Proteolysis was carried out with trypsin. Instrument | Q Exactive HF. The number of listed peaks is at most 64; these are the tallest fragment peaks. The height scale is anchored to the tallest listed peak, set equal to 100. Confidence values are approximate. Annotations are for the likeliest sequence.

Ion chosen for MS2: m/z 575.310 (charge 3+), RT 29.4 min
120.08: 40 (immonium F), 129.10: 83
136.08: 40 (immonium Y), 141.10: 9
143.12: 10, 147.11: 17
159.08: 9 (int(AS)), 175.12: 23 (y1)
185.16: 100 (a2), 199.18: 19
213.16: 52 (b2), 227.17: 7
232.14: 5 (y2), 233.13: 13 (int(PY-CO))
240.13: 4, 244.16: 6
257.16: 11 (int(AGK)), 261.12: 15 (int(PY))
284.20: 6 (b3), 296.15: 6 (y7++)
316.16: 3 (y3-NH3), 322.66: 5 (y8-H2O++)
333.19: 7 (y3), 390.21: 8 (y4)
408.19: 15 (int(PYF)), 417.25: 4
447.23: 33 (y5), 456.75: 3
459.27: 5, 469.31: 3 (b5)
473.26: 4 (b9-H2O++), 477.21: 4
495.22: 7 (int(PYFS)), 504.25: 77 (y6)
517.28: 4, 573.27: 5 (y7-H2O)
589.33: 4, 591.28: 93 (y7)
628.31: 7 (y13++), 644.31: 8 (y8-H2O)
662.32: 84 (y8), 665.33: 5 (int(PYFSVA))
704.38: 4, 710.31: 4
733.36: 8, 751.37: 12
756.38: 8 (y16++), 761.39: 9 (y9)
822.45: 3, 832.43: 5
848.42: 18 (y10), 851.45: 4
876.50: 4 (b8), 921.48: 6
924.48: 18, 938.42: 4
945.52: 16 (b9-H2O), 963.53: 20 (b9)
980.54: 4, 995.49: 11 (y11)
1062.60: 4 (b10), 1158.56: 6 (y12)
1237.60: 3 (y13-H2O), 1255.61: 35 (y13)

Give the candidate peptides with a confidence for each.
VLAGKPYFSVASGGGTGR - high, 99%